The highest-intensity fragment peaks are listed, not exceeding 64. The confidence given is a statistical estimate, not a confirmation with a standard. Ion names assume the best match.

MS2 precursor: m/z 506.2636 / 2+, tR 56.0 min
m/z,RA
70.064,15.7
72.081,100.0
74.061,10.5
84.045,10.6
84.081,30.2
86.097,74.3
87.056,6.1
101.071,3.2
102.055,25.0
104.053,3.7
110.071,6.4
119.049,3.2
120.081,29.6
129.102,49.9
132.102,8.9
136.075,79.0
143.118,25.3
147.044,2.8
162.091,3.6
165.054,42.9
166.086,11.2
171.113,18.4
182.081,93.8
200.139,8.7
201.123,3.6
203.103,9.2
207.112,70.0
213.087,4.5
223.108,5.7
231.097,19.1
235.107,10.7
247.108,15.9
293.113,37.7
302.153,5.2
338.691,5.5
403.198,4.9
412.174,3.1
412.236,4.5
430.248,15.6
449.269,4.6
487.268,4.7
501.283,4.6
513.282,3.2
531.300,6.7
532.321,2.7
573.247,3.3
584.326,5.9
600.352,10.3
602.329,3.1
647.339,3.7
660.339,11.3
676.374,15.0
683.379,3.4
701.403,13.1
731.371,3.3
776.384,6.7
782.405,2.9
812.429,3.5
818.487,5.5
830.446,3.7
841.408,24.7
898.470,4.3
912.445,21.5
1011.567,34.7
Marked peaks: 182.08 = y1 +Y; 412.17 = y3 +TE; 841.41 = y7; 912.45 = y8 +A; 171.11 = b2 +VA; 430.25 = b4 +KM; 487.27 = b5 +G; 600.35 = b6 +I; 701.40 = b7 +T; 830.45 = b8 +E; 293.11 = y2-H2O; 412.24 = b4-H2O; 207.11 = b4-NH3++; 683.38 = b7-H2O; 812.43 = b8-H2O; 143.12 = a2; 200.14 = internal AK; 203.10 = internal TE-CO; 213.09 = internal TE-H2O; 231.10 = internal TE; 302.15 = internal MGI; 403.20 = internal MGIT; 72.08 = V immonium; 74.06 = T immonium; 84.05 = E-H2O immonium; 84.08 = K-NH3 immonium; 86.10 = L/I immonium; 102.06 = E immonium; 104.05 = M immonium; 136.08 = Y immonium
Ranked matches:
1) VAKMGITEY (almost certain)
Modifications: none
Chemical formula: C45H74N10O14S
Calculated monoisotopic mass: 1010.5107 Da
Mass error: +2.0 ppm
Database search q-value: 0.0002
Organism: Homo sapiens
Precursor neutral mass: 1010.513 Da

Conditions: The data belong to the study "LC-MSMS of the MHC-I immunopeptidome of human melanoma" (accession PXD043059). Species of origin: Homo sapiens. The peptides were not produced by a protease digestion step. Which instrument? orbitrap.